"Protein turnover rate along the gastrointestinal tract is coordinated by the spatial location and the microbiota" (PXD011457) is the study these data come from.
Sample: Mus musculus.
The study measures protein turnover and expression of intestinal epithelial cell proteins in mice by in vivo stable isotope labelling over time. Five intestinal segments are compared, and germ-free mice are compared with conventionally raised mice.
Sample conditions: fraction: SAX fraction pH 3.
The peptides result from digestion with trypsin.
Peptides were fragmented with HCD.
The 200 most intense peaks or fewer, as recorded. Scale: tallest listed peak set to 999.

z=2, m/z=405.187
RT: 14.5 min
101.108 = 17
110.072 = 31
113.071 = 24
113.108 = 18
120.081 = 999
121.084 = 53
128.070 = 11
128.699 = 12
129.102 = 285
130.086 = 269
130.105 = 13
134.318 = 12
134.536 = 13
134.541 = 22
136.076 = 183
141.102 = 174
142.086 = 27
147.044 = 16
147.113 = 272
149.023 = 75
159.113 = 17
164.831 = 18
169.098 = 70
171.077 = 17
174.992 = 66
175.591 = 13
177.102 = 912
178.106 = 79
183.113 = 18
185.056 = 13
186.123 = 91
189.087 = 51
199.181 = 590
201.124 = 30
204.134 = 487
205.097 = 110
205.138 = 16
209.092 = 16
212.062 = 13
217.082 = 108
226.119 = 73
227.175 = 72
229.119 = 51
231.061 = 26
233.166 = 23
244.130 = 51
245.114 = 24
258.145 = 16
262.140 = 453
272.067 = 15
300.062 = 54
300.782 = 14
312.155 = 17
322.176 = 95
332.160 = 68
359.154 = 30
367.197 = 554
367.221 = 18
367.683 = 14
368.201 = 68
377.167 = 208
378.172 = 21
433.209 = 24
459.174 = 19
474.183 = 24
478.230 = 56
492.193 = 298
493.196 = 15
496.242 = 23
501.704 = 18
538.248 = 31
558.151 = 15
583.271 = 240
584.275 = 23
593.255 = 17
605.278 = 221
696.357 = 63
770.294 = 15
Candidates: {"GFIDDDK": "secure"}
Molecular formula: C35H52N8O14 | Explained intensity: 54% | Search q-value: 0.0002 | From protein: Ubiquitin carboxyl-terminal hydrolase 7 (Usp7, Q6A4J8) | Protein's organism: Mus musculus | Measured neutral mass: 808.359 Da
Peak assignments:
147.113: y1
262.140: y2
377.167: y3
492.193: y4
605.278: y5
205.097: b2
433.209: b4
129.102: y1-H2O
130.086: y1-NH3
244.130: y2-H2O
245.114: y2-NH3
359.154: y3-H2O
474.183: y4-H2O
177.102: a2
201.124: int ID-CO
229.119: int ID
231.061: int DD
459.174: int IDDD
101.108: imm. K
120.081: imm. F
121.084: imm. F isotope
130.105: y1-H2O isotope
178.106: a2 isotope
378.172: y3 isotope
493.196: y4 isotope